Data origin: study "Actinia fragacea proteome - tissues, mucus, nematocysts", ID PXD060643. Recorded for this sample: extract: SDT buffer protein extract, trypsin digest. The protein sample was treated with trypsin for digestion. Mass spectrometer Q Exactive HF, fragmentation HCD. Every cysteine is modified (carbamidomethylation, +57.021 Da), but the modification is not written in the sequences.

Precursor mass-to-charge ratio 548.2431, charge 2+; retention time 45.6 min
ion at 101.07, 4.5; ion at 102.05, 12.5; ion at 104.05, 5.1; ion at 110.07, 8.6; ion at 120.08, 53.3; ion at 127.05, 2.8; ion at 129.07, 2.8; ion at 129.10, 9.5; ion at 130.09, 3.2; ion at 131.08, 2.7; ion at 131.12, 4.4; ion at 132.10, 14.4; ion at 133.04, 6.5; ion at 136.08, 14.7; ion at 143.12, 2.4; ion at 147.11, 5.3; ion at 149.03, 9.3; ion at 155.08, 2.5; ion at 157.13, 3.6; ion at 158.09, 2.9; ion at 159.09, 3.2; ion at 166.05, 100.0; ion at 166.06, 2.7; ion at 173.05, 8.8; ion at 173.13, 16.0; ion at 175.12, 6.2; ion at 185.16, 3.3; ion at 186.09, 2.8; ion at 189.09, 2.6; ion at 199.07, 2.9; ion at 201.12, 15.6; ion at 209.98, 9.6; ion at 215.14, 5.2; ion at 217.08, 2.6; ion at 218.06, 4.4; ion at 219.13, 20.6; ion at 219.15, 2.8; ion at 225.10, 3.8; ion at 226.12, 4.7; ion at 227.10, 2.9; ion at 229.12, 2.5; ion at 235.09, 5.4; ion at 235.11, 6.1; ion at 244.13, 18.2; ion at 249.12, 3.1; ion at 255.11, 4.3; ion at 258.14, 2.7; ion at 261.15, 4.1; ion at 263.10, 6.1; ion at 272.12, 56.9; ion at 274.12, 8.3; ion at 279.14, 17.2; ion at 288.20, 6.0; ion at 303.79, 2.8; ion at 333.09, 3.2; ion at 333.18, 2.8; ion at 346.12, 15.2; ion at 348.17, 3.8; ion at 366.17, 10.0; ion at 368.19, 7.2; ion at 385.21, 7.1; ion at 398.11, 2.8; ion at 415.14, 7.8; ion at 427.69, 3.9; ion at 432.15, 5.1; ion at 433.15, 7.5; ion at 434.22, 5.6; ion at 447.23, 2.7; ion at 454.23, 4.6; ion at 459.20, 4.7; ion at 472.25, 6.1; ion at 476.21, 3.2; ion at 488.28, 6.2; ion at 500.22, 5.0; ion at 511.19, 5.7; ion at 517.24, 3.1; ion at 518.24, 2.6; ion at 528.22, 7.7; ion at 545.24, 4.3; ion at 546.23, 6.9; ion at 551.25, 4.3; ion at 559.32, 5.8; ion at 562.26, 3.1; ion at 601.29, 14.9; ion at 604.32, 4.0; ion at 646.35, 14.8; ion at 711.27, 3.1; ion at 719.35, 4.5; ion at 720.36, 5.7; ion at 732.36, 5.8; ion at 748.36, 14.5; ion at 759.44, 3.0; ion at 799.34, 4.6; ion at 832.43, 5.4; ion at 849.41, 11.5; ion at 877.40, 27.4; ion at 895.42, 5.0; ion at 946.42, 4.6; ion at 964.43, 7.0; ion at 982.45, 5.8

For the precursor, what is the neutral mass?
M = (m/z − 1.00728) × 2 = 1094.472 Da.

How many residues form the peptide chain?
Residue count: 10.

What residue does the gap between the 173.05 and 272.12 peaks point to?
A gap of 99.07 fits valine (V), residue mass 99.07.

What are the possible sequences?
DGVLCGQSLM[+15.9949], probability 0.99

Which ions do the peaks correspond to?
imm. Q 101.07, y1-CH4SO 102.05, imm. M 104.05, imm. C(cam) 133.04, y1 166.05, b2 173.05, y2-CH4SO 215.14, a3 244.13, b3 272.12, y2 279.14, int CGQ 346.12, y3 366.17, b4 385.21, int CGQS 433.15, int LCGQ 459.20, y4-H2O 476.21, a5 517.24, b5 545.24, y5 551.25, y6 711.27, b8-H2O 799.34

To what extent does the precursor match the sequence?
Calc. m/z 548.2441, error -1.8 ppm.

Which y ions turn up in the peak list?
y1, y2, y3, y5 and y6.

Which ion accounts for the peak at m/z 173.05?
At m/z 173.05: b2, corresponding to the first 2 residues (DG), charge 1+.

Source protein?
GFP-like non-fluorescent chromoprotein FP595 (LOC116302120, A0A6P8ILA5, Actinia tenebrosa), residues 151 to 160; number of other genes with the same peptide: 5.